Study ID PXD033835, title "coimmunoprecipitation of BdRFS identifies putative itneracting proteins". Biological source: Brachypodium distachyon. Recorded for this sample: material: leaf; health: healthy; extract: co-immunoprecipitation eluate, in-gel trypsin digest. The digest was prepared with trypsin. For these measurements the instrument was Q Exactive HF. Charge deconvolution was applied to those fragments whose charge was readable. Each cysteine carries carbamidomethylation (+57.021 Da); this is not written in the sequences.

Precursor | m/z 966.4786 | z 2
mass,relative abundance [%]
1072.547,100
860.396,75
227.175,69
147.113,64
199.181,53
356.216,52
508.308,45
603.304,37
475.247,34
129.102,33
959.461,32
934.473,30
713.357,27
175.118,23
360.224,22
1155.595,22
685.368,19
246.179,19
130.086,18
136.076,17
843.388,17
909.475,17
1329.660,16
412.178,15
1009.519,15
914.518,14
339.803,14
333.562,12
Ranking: {"LLEYGHM(ox)LVQEQDNVK": "almost certain"}
Theoretical neutral mass: 1930.9459 Da; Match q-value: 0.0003; Protein: Ribulose bisphosphate carboxylase/oxygenase activase, chloroplastic (LOC100836073, I1IJ15); Protein's organism: Brachypodium distachyon; Observed mass: 1930.943 Da; Residues whose order the peaks leave open: Y4-H6, Q10-E11
Identified fragments: 147.113 -> y1, 246.179 -> y2, 360.224 -> y3, 475.247 -> y4, 603.304 -> y5, 959.461 -> y8, 227.175 -> b2, 356.216 -> b3, 713.357 -> b6, 860.396 -> b7, 1072.547 -> b9, 1329.660 -> b11, 129.102 -> y1-H2O, 130.086 -> y1-NH3, 843.388 -> y7-NH3, 1155.595 -> y10-CH4SO, 909.475 -> b8-CH4SO, 199.181 -> a2, 685.368 -> a6, 934.473 -> parent-CH4SO^2, 136.076 -> Imm-Y